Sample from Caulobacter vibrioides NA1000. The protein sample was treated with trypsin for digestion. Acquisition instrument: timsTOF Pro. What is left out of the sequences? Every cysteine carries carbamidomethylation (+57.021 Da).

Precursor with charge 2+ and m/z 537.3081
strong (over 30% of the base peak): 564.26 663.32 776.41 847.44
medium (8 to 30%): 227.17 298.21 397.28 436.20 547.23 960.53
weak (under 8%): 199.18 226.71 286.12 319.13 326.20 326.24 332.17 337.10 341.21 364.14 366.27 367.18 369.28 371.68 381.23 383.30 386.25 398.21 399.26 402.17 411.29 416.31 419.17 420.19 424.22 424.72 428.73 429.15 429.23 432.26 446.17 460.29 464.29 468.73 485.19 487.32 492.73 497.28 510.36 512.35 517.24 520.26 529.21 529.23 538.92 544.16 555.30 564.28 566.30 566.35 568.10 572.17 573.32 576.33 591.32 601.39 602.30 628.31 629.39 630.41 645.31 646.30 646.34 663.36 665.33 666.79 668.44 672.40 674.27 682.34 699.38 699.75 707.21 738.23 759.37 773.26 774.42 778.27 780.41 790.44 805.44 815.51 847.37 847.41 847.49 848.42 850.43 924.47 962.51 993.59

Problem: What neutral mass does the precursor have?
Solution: 1072.602 Da, i.e. (m/z − 1.00728) × 2.

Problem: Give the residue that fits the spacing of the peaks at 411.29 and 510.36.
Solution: The step is 99.07; valine (V) has residue mass 99.07 and matches it.

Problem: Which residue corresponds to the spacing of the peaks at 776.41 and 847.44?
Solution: The gap equals 71.03 and corresponds to alanine (A), which has a residue mass of 71.04.

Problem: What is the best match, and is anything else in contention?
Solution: LLALVQTCR
Certainty: secure

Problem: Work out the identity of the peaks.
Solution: 199.18 a_2; 298.21 b_3; 332.17 y_5(2+); 383.30 a_4; 397.28 LALV internal; 411.29 b_4; 419.17 y_3-NH3; 424.22 y_7(2+); 436.20 y_3; 510.36 b_5; 547.23 y_4-NH3; 564.26 y_4; 645.31 y_5-H2O; 646.30 y_5-NH3; 663.32 y_5; 759.37 y_6-NH3; 776.41 y_6; 847.44 y_7; 960.53 y_8

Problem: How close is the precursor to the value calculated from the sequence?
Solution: The expected m/z is 537.3104, making the error -4.3 ppm.

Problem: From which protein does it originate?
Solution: DNA gyrase subunit B (gyrB, B8GXQ0), residues 596 to 604.

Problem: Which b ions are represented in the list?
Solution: b3, b4 and b5.

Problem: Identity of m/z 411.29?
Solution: You are looking at b_4 at m/z 411.29, which corresponds to the first 4 residues (LLAL), charge 1+.